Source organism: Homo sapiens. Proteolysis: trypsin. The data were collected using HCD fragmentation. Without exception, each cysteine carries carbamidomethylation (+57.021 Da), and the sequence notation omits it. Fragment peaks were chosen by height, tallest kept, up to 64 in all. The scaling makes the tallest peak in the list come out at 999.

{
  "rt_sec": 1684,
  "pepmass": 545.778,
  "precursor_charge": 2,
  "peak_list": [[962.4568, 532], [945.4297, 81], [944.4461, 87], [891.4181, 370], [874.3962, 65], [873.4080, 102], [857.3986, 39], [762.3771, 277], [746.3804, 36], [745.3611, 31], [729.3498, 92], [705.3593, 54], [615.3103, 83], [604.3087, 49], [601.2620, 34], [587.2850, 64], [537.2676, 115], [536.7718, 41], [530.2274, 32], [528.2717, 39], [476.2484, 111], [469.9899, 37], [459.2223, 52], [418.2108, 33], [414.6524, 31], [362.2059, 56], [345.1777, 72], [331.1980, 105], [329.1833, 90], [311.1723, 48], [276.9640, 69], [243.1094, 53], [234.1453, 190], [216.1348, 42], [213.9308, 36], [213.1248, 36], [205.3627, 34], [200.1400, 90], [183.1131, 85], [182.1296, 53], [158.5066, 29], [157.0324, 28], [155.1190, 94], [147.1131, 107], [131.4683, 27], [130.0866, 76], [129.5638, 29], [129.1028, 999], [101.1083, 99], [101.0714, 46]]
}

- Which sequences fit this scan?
  KAEGTQNQSK
Conf.: secure

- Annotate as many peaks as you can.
  101.0714	immonium Q
101.1083	a_1
129.1028	y_1-18
130.0866	y_1-17
147.1131	y_1
182.1296	b_2-18
183.1131	b_2-17
200.1400	b_2
216.1348	y_2-18
234.1453	y_2
243.1094	internal-QN
311.1723	b_3-18
329.1833	b_3
345.1777	y_3-17
362.2059	y_3
459.2223	y_4-17
476.2484	y_4
536.7718	prec-18^2
537.2676	prec-17^2
587.2850	y_5-17
604.3087	y_5
615.3103	b_6
705.3593	y_6
729.3498	b_7
762.3771	y_7
873.4080	y_8-18
874.3962	y_8-17
891.4181	y_8
944.4461	b_9
945.4297	y_9-17
962.4568	y_9

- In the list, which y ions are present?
  y1, y2, y3, y4, y5, y6, y7, y8 and y9.

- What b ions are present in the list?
  b2, b3, b6, b7 and b9.